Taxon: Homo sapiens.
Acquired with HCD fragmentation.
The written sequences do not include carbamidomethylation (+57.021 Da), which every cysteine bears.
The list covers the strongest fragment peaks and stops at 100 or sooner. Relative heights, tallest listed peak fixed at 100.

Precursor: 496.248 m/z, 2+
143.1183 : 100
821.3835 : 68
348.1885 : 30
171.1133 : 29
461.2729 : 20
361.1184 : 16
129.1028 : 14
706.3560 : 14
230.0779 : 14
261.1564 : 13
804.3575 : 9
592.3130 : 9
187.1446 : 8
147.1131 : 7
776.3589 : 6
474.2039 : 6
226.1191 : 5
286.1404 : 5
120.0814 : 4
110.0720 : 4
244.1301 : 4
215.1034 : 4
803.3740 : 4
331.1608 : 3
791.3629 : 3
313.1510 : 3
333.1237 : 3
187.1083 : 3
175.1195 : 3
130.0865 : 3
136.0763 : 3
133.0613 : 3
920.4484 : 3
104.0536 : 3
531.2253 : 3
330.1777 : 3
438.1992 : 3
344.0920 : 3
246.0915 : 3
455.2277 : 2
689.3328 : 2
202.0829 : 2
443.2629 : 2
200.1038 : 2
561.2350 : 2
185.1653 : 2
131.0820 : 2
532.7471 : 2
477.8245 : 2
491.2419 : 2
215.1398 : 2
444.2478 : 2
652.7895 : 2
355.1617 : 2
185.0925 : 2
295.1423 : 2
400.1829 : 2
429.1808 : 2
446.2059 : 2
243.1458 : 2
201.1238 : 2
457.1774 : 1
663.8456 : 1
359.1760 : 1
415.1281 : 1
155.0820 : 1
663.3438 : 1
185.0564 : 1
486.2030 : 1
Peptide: AVDNMLSNK
How sure: 0.99
Share of listed intensity explained: 82%
Organism: Homo sapiens
Order not fixed by the main ion series: none
Peak assignments: 104.0536 immonium M, 129.1028 y1-H2O, 130.0865 y1-NH3, 143.1183 a2, 147.1131 y1, 171.1133 b2, 187.1083 int(VD-CO), 201.1238 int(LS), 202.0829 int(SN), 215.1034 int(VD), 230.0779 int(DN), 243.1458 y2-H2O, 244.1301 y2-NH3, 246.0915 int(NM), 261.1564 y2, 286.1404 b3, 330.1777 y3-H2O, 331.1608 y3-NH3, 348.1885 y3, 359.1760 int(NML), 361.1184 int(DNM), 400.1829 b4, 443.2629 y4-H2O, 444.2478 y4-NH3, 446.2059 int(NMLS), 461.2729 y4, 474.2039 int(DNML), 531.2253 b5, 592.3130 y5, 689.3328 y6-NH3, 706.3560 y6, 803.3740 y7-H2O, 804.3575 y7-NH3, 821.3835 y7, 920.4484 y8